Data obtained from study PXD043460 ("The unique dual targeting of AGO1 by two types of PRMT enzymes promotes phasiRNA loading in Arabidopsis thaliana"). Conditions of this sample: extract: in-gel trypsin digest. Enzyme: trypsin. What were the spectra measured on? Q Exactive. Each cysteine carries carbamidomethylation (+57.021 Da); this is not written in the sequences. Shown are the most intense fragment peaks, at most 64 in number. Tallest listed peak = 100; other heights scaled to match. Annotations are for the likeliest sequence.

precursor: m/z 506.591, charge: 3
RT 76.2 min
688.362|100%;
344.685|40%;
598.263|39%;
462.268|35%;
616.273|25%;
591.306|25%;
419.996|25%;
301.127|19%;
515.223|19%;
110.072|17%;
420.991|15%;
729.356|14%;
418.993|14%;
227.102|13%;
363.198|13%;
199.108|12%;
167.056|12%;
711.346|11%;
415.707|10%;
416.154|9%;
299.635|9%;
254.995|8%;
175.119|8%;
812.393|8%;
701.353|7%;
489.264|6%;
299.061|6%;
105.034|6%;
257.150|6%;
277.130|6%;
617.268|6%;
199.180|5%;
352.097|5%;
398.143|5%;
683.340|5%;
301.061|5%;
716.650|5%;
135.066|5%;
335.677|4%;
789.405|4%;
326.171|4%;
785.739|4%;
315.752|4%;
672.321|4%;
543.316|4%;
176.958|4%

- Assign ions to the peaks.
  175.119 = y1 | 363.198 = y3 | 462.268 = y4 | 591.306 = y5 | 688.362 = y6 | 344.685 = y6²⁺ | 789.405 = y7 | 301.127 = b2 | 416.154 = b3 | 515.223 = b4 | 616.273 = b5 | 729.356 = b6 | 415.707 = b7²⁺ | 672.321 = b12²⁺ | 335.677 = y6-H2O²⁺ | 398.143 = b3-H2O | 598.263 = b5-H2O | 299.635 = b5-H2O²⁺ | 711.346 = b6-H2O | 812.393 = b7-H2O | 199.108 = int. TP | 227.102 = int. PE | 326.171 = int. PEV | 110.072 = imm. H

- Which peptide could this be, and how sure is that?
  {"HYDVTITPEVTSR": "very strong, 99%"}

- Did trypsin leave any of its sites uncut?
  None present.

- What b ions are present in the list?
  b2, b3, b4, b5, b6, b7 and b12.